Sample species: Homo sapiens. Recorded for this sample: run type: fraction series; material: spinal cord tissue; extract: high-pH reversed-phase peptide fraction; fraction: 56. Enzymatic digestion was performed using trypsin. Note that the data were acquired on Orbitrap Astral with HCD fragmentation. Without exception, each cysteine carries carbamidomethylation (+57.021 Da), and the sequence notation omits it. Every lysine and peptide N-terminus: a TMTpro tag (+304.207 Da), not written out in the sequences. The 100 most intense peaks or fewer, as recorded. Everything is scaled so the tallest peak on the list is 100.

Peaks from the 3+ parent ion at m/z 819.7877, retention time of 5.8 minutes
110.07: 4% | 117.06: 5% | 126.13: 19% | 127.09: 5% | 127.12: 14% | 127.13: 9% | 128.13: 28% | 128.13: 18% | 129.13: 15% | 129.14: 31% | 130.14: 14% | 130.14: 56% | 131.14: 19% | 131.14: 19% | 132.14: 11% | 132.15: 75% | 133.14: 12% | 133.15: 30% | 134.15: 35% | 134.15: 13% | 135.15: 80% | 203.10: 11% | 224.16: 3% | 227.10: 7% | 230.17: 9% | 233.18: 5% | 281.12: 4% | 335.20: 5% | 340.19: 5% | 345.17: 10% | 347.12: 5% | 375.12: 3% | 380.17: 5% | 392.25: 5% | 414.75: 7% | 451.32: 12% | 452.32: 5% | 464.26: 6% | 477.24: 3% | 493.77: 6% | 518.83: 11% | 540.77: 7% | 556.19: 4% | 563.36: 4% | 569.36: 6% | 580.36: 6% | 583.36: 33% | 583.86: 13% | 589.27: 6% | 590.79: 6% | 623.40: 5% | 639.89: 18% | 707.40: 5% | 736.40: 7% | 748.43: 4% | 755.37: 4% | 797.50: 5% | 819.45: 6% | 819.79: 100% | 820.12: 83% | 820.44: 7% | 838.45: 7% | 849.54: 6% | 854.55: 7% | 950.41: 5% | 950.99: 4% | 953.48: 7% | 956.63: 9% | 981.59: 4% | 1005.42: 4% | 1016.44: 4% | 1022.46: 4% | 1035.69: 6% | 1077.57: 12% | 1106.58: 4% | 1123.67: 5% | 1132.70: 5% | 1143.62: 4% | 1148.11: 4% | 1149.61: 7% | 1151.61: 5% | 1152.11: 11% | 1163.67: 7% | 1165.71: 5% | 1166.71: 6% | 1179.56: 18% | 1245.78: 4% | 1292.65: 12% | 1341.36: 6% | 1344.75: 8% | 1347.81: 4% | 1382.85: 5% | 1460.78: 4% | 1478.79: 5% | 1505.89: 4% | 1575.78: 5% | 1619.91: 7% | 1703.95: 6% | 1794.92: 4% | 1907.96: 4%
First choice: KEGLELPEDEEEK
Confidence in the match: 99%
Modified residues: only the fixed ones
Molecular formula: C89[13C]21H180N18[15N]6O37
Precursor mass error: -2.2 ppm
Share of listed intensity explained: 71%
Backbone bonds with an ion: 7 of 12
Termini: one end was not made by the enzyme
Assigned peaks: 126.13 -> reporter ion, 127.12 -> reporter ion, 127.13 -> reporter ion, 128.13 -> reporter ion, 128.13 -> reporter ion, 129.13 -> reporter ion, 129.14 -> reporter ion, 130.14 -> reporter ion, 130.14 -> reporter ion, 131.14 -> reporter ion, 131.14 -> reporter ion, 132.14 -> reporter ion, 132.15 -> reporter ion, 133.14 -> reporter ion, 133.15 -> reporter ion, 134.15 -> reporter ion, 134.15 -> reporter ion, 135.15 -> reporter ion, 451.32 -> y1+, 452.32 -> y1+ isotope, 477.24 -> y5++, 518.83 -> b4++, 580.36 -> y2+, 583.36 -> b5++, 583.86 -> b5++ isotope, 639.89 -> b6++, 819.79 -> parent+++, 820.12 -> parent+++ isotope, 820.44 -> y4-H2O+, 838.45 -> y4+, 849.54 -> b2-NH3+, 953.48 -> y5+, 1165.71 -> b5+, 1166.71 -> b5+ isotope, 1179.56 -> y7+, 1292.65 -> y8+, 1619.91 -> b9+